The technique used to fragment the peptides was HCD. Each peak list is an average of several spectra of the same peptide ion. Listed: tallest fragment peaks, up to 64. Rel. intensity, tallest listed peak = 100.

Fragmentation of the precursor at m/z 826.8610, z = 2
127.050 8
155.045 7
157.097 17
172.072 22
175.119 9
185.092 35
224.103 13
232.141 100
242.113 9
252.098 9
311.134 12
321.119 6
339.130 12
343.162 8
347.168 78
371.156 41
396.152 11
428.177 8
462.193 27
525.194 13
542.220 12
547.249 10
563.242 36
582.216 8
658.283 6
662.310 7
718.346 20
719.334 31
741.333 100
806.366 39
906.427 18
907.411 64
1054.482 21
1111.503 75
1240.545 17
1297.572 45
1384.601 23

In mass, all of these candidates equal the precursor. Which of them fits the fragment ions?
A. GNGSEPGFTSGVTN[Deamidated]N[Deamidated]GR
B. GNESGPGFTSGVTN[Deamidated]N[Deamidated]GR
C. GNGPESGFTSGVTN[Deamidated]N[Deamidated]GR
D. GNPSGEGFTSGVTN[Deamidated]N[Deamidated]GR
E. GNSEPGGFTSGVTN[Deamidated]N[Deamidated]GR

D: GNPSGEGFTSGVTN[Deamidated]N[Deamidated]GR.

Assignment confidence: confident
Fragment ions:
* 232.141 = y2
* 741.333 = y15^2
* 347.168 = y3
* 1111.503 = y11
* 907.411 = y9
* 1297.572 = y13
* 371.156 = internal PSGE
* 806.366 = y8
* 563.242 = y5
* 185.092 = internal PS
* 719.334 = y7
* 462.193 = y4
* 1384.601 = y14
* 172.072 = b2
* 1054.482 = y10
* 157.097 = internal GV
* 1240.545 = y12
* 224.103 = internal PSG-18
* 525.194 = b6-17
* 542.220 = b6
* 339.130 = b4-17
* 396.152 = b5-17
* 547.249 = y11-18^2
* 242.113 = internal PSG
* 252.098 = b3-17
* 175.119 = y1
* 428.177 = internal PSGEG
* 582.216 = b7-17
* 662.310 = y6
* 155.045 = b2-17